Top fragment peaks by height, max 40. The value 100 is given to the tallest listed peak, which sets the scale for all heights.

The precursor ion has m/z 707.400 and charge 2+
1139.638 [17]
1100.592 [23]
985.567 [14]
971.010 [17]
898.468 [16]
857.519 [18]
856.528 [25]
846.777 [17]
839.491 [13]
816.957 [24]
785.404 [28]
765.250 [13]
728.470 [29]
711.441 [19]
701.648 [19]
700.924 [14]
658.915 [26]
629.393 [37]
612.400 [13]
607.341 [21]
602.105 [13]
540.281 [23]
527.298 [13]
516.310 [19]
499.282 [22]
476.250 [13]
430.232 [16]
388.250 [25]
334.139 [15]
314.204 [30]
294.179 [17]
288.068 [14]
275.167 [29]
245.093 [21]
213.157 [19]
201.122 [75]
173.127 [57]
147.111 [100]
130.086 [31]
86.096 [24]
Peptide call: SLLDEQVIQLQK
Assignment confidence: 0.99
Also possible: none in contention
Calculated monoisotopic mass: 1412.7875 Da
Share of listed intensity explained: 67%
Bonds covered: 10 of 11
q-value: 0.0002
Source protein: Uncharacterized protein (L484_009331, W9R374)
Location: 1221-1232
Labelled peaks:
mz,ion
86.096,imm L/I
130.086,y(1)-NH3
147.111,y(1)
173.127,a(2)
201.122,b(2)
213.157,internal VI
275.167,y(2)
314.204,b(3)
388.250,y(3)
499.282,y(4)-NH3
516.310,y(4)
607.341,y(10)²⁺
629.393,y(5)
711.441,y(6)-NH3
728.470,y(6)
785.404,b(7)
839.491,y(7)-NH3
856.528,y(7)
985.567,y(8)
1100.592,y(9)
1139.638,b(10)

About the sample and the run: The sample under study is from Morus alba. Recorded for this sample: material: suspension culture cells; extract: total protein, phenol extraction, tryptic digest. enzyme=trypsin. Tandem mass spectra were obtained on 6550 iFunnel Q-TOF LC/MS by means of CID fragmentation.